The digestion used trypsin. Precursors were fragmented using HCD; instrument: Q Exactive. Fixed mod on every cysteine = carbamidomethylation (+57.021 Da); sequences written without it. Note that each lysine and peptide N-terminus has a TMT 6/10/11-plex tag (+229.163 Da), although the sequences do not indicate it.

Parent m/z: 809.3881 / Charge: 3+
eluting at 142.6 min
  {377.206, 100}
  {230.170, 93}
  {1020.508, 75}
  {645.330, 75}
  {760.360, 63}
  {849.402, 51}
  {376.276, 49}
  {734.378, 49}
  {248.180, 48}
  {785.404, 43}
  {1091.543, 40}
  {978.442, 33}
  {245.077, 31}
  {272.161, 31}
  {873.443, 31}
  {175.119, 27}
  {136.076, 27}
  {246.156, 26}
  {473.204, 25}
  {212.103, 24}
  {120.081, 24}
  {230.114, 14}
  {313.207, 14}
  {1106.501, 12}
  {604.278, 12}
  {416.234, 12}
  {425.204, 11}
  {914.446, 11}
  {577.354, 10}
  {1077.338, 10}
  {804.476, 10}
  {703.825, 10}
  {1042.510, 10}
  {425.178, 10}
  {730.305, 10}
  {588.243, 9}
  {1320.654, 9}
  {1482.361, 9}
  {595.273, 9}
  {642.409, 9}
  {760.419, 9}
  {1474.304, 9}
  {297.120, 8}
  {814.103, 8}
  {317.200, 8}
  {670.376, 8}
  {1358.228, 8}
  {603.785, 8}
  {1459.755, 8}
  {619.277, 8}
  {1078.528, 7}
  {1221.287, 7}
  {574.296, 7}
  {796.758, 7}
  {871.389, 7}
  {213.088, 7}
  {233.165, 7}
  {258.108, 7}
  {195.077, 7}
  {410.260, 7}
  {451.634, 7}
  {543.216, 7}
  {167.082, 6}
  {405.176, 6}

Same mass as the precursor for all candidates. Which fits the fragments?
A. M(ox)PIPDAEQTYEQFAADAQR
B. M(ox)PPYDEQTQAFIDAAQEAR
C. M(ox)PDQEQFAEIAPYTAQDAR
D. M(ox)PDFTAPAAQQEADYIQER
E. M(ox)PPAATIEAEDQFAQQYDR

B
Compare the matched b and y ions: 2 for A, 14 for B, 3 for C, 2 for D and 2 for E.

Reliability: 99%
Annotated peaks:
| m/z | ion |
|---|---|
| 120.081 | F immonium |
| 136.076 | Y immonium |
| 175.119 | y1 |
| 212.103 | QT-18 internal |
| 230.114 | QT internal |
| 230.170 | intact tag |
| 245.077 | DE internal |
| 246.156 | y2 |
| 258.108 | EQ internal |
| 377.206 | b1 |
| 410.260 | b2-64 |
| 473.204 | PPYD internal |
| 574.296 | y5 |
| 645.330 | y6 |
| 670.376 | b4-64 |
| 730.305 | PPYDEQ internal |
| 734.378 | b4 |
| 760.360 | y7 |
| 785.404 | b5-64 |
| 849.402 | b5 |
| 873.443 | y8 |
| 914.446 | b6-64 |
| 978.442 | b6 |
| 1020.508 | y9 |
| 1042.510 | b7-64 |
| 1091.543 | y10 |
| 1106.501 | b7 |
| 1320.654 | y12 |